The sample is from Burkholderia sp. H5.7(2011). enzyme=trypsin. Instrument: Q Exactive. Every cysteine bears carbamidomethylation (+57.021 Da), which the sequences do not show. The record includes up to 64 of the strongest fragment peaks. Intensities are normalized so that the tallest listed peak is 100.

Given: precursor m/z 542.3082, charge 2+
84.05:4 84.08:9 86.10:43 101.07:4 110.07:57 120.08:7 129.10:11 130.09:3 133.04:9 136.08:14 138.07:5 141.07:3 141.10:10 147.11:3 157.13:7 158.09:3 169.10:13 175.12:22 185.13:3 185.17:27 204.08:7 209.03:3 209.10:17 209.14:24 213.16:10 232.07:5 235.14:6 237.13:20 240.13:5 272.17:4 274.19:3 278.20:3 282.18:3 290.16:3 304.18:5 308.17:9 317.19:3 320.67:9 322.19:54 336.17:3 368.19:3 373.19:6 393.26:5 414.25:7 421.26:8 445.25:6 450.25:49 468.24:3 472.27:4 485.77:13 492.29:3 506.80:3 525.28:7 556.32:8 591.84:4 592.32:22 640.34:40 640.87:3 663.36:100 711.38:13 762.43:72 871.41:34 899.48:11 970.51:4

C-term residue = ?
Arginine, i.e. R.

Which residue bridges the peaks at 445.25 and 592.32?
Gap of 147.07 observed, consistent with residue mass 147.07 for phenylalanine (F).

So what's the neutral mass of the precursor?
Neutral mass = 2 × (m/z − 1.00728) = 1082.602 Da.

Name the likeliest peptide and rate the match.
{"IAHVAFQAAR": "secure, 99%"}

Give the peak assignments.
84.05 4 Q-NH3 immonium
84.08 9 ?
86.10 43 L/I immonium
101.07 4 Q immonium
110.07 57 H immonium
120.08 7 F immonium
129.10 11 ?
130.09 3 ?
133.04 9 ?
136.08 14 ?
138.07 5 ?
141.07 3 ?
141.10 10 ?
147.11 3 ?
157.13 7 a2
158.09 3 y1-NH3
169.10 13 ?
175.12 22 y1
185.13 3 b2
185.17 27 ?
204.08 7 ?
209.03 3 ?
209.10 17 AH internal
209.14 24 HV-CO internal
213.16 10 ?
232.07 5 ?
235.14 6 ?
237.13 20 HV internal
240.13 5 ?
272.17 4 ?
274.19 3 ?
278.20 3 ?
282.18 3 ?
290.16 3 ?
304.18 5 b3-H2O
308.17 9 AHV internal
317.19 3 y3
320.67 9 ?
322.19 54 b3
336.17 3 ?
368.19 3 ?
373.19 6 ?
393.26 5 a4
414.25 7 ?
421.26 8 b4
445.25 6 y4
450.25 49 y8++
468.24 3 ?
472.27 4 ?
485.77 13 y9++
492.29 3 b5
506.80 3 ?
525.28 7 ?
556.32 8 ?
591.84 4 ?
592.32 22 y5
640.34 40 ?
640.87 3 ?
663.36 100 y6
711.38 13 ?
762.43 72 y7
871.41 34 ?
899.48 11 y8
970.51 4 ?